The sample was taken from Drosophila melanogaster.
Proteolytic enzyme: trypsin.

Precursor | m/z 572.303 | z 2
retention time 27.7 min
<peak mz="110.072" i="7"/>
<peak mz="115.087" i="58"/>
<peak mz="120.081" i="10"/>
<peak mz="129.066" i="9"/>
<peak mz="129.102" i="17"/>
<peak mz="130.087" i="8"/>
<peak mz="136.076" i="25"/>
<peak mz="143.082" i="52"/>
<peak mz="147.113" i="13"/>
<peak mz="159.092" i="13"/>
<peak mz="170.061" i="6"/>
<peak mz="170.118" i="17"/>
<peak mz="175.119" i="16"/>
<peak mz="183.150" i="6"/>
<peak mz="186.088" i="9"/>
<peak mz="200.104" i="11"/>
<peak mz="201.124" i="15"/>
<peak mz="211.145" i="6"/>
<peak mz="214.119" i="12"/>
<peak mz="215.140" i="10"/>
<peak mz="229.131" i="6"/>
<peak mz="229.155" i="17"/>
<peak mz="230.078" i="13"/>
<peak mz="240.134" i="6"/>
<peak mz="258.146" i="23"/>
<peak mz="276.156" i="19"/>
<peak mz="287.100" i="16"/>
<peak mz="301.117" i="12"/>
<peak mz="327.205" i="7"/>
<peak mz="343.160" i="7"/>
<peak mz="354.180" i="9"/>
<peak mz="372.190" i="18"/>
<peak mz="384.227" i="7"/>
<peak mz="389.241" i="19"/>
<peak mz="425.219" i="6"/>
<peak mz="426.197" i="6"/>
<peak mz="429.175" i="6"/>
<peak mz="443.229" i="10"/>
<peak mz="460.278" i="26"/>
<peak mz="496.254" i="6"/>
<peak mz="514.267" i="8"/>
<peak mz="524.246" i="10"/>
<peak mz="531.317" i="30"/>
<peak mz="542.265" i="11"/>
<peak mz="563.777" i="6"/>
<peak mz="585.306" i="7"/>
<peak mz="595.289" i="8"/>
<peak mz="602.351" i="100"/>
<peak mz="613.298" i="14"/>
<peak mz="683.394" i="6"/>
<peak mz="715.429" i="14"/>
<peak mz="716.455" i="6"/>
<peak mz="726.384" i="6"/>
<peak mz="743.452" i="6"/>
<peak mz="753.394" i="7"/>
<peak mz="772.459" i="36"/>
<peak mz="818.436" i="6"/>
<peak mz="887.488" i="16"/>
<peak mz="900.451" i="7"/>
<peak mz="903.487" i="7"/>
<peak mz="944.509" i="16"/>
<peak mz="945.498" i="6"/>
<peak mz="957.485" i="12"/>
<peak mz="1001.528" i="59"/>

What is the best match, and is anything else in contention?
AAGGDGIAAAIEK (99%)

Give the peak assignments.
115.087 (a2); 129.066 (internal AG); 129.102 (y1-18); 130.087 (y1-17); 143.082 (b2); 147.113 (y1); 186.088 (internal AGG); 200.104 (b3); 214.119 (internal AAA); 230.078 (internal GGD); 258.146 (y2-18); 276.156 (y2); 287.100 (internal GGDG); 301.117 (internal AGGD); 327.205 (internal IAAA); 343.160 (internal GDGI); 389.241 (y3); 429.175 (b6); 460.278 (y4); 514.267 (a7); 524.246 (b7-18); 531.317 (y5); 542.265 (b7); 585.306 (a8); 595.289 (b8-18); 602.351 (y6); 613.298 (b8); 772.459 (y8); 887.488 (y9); 944.509 (y10); 1001.528 (y11)

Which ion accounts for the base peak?
m/z 602.351 is identified as y6, representing the last 6 residues (AAAIEK), charge 1+.

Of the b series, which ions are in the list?
b2, b3, b6, b7 and b8.